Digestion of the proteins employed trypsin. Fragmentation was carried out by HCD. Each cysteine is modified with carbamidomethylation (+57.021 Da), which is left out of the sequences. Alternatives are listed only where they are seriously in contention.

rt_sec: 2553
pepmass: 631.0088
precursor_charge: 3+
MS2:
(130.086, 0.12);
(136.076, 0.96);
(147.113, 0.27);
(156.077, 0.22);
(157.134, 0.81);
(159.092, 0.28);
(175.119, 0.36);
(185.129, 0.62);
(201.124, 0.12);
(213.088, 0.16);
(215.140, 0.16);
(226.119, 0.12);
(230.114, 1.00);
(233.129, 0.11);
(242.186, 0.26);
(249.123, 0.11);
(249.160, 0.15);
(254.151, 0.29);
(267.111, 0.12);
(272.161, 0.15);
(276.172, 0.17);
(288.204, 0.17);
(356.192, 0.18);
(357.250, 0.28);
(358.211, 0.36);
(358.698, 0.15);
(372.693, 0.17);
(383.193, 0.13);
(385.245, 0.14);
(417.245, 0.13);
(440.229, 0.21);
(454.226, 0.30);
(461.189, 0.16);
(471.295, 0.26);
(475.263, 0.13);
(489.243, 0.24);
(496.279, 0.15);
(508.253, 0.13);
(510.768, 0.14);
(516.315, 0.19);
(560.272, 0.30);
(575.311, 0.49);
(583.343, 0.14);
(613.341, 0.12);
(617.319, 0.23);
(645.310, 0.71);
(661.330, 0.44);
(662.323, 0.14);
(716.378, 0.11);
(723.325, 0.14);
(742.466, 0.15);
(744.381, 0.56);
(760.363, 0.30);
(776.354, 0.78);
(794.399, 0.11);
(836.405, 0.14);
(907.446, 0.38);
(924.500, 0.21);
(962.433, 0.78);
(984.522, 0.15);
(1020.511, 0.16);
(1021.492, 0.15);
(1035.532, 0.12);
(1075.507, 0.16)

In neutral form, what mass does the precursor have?
By the relation M = (m/z − 1.00728) × 3, M is 1890.005 Da.

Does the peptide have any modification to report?
No modification to report.

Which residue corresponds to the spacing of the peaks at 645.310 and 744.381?
The interval measures 99.071 and matches valine (V), residue mass 99.068.

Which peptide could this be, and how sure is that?
ALADHHVYLEGTLLKPN
Probability correct: 0.99

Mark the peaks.
- Y immonium, 136.076
- a2, 157.134
- b2, 185.129
- y2-NH3, 213.088
- y2, 230.114
- internal GTL-H2O, 254.151
- internal GTL, 272.161
- y3, 358.211
- b7++, 372.693
- internal GTLL, 385.245
- b8++, 454.226
- internal ADHH, 461.189
- y4, 471.295
- b5, 508.253
- b9++, 510.768
- a6, 617.319
- b6, 645.310
- b7, 744.381
- b8, 907.446

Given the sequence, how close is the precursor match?
Since the calculated m/z is 631.0073, the error works out to +2.4 ppm.

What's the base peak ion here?
The identity of the m/z 230.114 peak is y2: the last 2 residues (PN), charge 1+.

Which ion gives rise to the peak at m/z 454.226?
The ion b8++ accounts for m/z 454.226: the first 8 residues (ALADHHVY), charge 2+.